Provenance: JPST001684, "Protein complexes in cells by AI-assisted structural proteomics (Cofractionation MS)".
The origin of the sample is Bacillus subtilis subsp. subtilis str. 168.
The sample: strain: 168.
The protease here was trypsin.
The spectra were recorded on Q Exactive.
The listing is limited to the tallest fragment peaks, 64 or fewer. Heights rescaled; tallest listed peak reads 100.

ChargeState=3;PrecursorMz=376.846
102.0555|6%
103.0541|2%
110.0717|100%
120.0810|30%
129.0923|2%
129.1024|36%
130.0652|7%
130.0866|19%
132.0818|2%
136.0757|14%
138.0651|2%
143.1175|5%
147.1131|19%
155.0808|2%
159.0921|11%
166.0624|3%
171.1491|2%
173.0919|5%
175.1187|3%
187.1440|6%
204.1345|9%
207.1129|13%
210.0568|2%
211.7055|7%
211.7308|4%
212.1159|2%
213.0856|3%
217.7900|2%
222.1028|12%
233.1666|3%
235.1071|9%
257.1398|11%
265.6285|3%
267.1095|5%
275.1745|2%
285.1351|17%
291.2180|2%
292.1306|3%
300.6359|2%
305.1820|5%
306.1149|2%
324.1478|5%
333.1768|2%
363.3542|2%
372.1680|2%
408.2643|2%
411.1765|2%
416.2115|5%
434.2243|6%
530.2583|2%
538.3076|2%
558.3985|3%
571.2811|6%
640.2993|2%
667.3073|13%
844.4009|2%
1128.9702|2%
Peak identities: 102.0555 [imm(E)] | 110.0717 [imm(H)] | 120.0810 [imm(F)] | 129.1024 [y1-H2O] | 130.0866 [y1-NH3] | 147.1131 [y1] | 159.0921 [imm(W)] | 204.1345 [y2] | 207.1129 [internal-FS-CO] | 235.1071 [internal-FS] | 257.1398 [a2] | 267.1095 [internal-HE] | 285.1351 [b2] | 305.1820 [y3] | 324.1478 [internal-WH] | 372.1680 [b3] | 411.1765 [internal-SWH] | 416.2115 [y4-H2O] | 434.2243 [y4] | 571.2811 [y5] | 844.4009 [y7]
Possible peptides:
* HFSWHETGK | confident, 99%
Intensity explained: 71%
Cleavages seen: 7 of 8
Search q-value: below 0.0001
Residues whose order the peaks leave open: H1-F2